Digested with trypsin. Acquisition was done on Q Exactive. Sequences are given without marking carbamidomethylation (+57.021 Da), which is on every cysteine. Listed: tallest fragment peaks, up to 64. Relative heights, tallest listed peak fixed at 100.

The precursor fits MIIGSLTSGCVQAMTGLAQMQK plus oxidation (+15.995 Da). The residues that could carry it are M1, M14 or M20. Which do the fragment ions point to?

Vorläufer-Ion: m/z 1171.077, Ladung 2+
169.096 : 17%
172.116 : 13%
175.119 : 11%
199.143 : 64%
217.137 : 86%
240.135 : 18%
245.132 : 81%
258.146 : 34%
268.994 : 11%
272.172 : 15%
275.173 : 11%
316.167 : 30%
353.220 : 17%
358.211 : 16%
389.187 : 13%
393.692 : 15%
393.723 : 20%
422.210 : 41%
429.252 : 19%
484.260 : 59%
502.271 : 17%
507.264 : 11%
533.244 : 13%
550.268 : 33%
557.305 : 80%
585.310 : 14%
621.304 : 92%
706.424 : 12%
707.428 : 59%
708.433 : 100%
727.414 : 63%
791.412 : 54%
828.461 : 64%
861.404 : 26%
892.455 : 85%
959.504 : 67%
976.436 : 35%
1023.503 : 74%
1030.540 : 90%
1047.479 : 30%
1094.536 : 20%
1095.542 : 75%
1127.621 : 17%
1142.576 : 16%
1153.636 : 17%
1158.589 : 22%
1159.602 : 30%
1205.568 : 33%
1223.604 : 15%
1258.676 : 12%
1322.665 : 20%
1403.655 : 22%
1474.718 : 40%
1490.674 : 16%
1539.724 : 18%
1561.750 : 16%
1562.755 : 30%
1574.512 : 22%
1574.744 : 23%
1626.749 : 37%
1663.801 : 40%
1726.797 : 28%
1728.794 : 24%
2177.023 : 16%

Putting the modification on M20 matches y5+ at 621.304, y7+ at 791.412 and y8+ at 892.455; putting it on M14 does not. M20 accounts for b2+ at 245.132, y5+ at 621.304 and y8+ at 892.455, which M1 cannot do. site: M20 | peptide: MIIGSLTSGCVQAMTGLAQM(+15.99)QK.

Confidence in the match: confident, 99%
Labelled peaks:
* 275.17 = y2+ +QK
* 422.21 = y3+ +M(+15.99)
* 550.27 = y4+ +Q
* 621.30 = y5+ +A
* 791.41 = y7+ +GL
* 892.46 = y8+ +T
* 1023.50 = y9+ +M
* 1094.54 = y10+ +A
* 1726.80 = y16+
* 245.13 = b2+ +MI
* 502.27 = b5+ +IGS
* 258.15 = y2-NH3+
* 358.21 = y3-CH4SO+
* 533.24 = y4-NH3+
* 557.31 = y5-CH4SO+
* 727.41 = y7-CH4SO+
* 828.46 = y8-CH4SO+
* 959.50 = y9-CH4SO+
* 1030.54 = y10-CH4SO+
* 1158.59 = y11-CH4SO+
* 1205.57 = y11-NH3+
* 1474.72 = y14-CH4SO+
* 1561.75 = y15-CH4SO+
* 484.26 = b5-H2O+
* 2177.02 = b21-H2O+
* 217.14 = a2+
* 1159.60 = y11-CH4SO+ 13C
* 1562.76 = y15-CH4SO+ 13C